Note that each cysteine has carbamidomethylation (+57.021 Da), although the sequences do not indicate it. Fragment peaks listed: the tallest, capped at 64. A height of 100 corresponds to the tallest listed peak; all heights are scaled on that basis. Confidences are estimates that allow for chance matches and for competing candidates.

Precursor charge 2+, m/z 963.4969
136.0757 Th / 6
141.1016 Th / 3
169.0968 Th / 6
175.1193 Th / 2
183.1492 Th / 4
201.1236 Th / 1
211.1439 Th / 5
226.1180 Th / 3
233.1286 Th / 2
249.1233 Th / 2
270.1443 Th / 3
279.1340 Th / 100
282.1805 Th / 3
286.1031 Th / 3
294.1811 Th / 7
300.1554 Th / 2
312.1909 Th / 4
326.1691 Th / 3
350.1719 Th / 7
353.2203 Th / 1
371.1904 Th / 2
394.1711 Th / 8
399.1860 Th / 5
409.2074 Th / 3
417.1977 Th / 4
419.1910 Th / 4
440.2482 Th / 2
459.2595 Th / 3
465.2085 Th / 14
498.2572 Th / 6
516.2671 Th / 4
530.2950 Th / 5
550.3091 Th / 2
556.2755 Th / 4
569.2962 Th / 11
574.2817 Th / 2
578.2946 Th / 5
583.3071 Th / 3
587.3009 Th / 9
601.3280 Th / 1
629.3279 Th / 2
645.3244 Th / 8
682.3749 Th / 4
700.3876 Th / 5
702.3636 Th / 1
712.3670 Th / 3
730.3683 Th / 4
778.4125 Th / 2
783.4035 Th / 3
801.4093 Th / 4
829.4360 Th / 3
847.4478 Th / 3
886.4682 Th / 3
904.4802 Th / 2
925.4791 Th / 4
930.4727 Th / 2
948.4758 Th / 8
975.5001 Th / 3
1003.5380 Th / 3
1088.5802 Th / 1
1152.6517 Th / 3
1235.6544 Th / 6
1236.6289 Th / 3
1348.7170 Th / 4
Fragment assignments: {"y2": 279.1340, "b6-H2O": 569.2962, "b6": 587.3009, "y3": 350.1719, "int(PIT-H2O)": 294.1811, "imm(Y)": 136.0757, "b5-H2O": 498.2572, "int(AP)": 169.0968, "b7": 700.3876, "int(PITFA)": 530.2950, "b4-H2O": 399.1860, "int(PI)": 211.1439, "b7-H2O": 682.3749, "int(PI-CO)": 183.1492, "int(FGVD)": 419.1910, "b5": 516.2671, "int(PIT)": 312.1909, "b4": 417.1977, "b9-H2O": 886.4682, "b3-H2O": 286.1031, "b8": 847.4478, "int(PITF)": 459.2595, "int(AP-CO)": 141.1016, "b8-H2O": 829.4360, "b10": 1003.5380, "int(DPI)": 326.1691, "b9": 904.4802, "int(TF)": 249.1233, "int(SL)": 201.1236}
Best match: ESSLVAIFGVDPITFAPY
How sure: secure
Other contenders: none close
Modified residues: none
Calculated mass: 1924.9822 Da
Intensity explained: 64%
Backbone bonds with an ion: 9 of 17
Taxon: Sordaria macrospora
Neutral mass: 1924.979 Da
Cleavage: one end was not made by the enzyme
Order not shown by the fragments: E1-L4, D11-F15, P17-Y18

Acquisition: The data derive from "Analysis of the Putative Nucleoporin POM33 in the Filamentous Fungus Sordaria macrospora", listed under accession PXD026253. Sample from Sordaria macrospora. Conditions of this sample: material: mycelium; medium: biomalt maize medium (BMM), liquid; time: 3 days growth; extract: anti-TagRFP-T pulldown, in-gel tryptic digest. The proteins had been digested by trypsin. The instrument was Q Exactive HF. Note that fragments of known charge are reported as if singly charged.